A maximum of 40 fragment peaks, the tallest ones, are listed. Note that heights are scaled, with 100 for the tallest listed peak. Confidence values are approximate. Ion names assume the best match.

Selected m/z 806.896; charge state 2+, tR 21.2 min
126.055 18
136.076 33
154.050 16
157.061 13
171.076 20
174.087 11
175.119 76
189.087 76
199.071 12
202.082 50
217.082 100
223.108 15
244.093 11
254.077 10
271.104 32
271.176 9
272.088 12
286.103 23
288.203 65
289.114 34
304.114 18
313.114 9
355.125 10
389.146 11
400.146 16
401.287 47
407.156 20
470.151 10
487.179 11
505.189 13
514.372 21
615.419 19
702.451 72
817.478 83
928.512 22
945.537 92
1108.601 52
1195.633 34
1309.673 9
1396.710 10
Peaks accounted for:
175.12: y1 +R
288.20: y2 +I
401.29: y3 +I
514.37: y4 +L
615.42: y5 +T
702.45: y6 +S
817.48: y7 +D
945.54: y8 +Q
1108.60: y9 +Y
1195.63: y10 +S
1309.67: y11 +N
1396.71: y12 +S
217.08: b2 +SE
304.11: b3 +S
505.19: b5 +NS
271.18: y2-NH3
928.51: y8-NH3
199.07: b2-H2O
286.10: b3-H2O
400.15: b4-H2O
487.18: b5-H2O
189.09: a2
174.09: int SN-CO
202.08: int SN
244.09: int QD
271.10: int SNS-H2O
289.11: int SNS
407.16: int YQD
136.08: immonium Y
Peptide: SESNSYQDSTLIIR, probability 99%
Mods: none
Intensity explained: 88%
Backbone bonds with an ion: 12 of 13
Precursor neutral mass: 1611.777 Da

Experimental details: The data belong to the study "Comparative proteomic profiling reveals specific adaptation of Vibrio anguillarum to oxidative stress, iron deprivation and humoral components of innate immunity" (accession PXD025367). Sample source (organism): Vibrio anguillarum. The proteins underwent trypsin digestion. Recorded with HCD fragmentation (instrument: Q Exactive).